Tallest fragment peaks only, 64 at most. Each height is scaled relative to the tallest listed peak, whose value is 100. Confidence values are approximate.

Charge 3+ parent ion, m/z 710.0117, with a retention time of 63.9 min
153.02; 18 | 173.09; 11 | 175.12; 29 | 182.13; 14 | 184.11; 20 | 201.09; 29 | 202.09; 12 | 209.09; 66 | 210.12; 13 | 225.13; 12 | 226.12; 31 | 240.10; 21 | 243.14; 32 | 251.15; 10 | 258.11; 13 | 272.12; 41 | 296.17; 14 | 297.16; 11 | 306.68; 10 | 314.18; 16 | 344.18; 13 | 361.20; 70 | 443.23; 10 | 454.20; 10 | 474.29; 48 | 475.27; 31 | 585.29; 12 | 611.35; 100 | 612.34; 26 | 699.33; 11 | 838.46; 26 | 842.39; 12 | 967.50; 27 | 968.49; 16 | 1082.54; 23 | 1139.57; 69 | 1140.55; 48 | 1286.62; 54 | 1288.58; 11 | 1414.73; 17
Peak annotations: 175.12 = y1 +R, 361.20 = y2 +W, 474.29 = y3 +I, 611.35 = y4 +H, 838.46 = y6 +QV, 967.50 = y7 +E, 1082.54 = y8 +D, 1139.57 = y9 +G, 1286.62 = y10 +F, 243.14 = b2 +NK, 314.18 = b3 +A, 443.23 = b4 +E, 585.29 = b6 +AA, 842.39 = b8 +EQ, 344.18 = y2-NH3, 699.33 = y11-NH3^2, 225.13 = b2-H2O, 226.12 = b2-NH3, 296.17 = b3-H2O, 297.16 = b3-NH3, 173.09 = int AE-CO, 201.09 = int AE, 240.10 = int EQ-H2O, 251.15 = int HI, 258.11 = int EQ, 272.12 = int AEA
Peptide candidates:
1. NKAEAAEQFGDEQVHIWR, probability 99%
Mods: none
Explained intensity: 71%
Cleavages seen: 13 of 17
Source protein: 2,3-bisphosphoglycerate-dependent phosphoglycerate mutase (gpmA, Q04JB4)
Location: 97-114
Organism: Streptococcus pneumoniae
Neutral mass: 2127.013 Da
Order not shown by the fragments: N1-K2, E7-Q8, Q13-V14

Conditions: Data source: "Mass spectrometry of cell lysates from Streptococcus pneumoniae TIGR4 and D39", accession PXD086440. The study covers Streptococcus pneumoniae TIGR4 and Streptococcus pneumoniae D39. Sample conditions: strain: D39; genotype: wild type; material: cell lysate; extract: size-exclusion fractions 4-5, >10 kDa, SDS-PAGE band. Digestion was done with trypsin. Mass spectrometer: Q Exactive HF.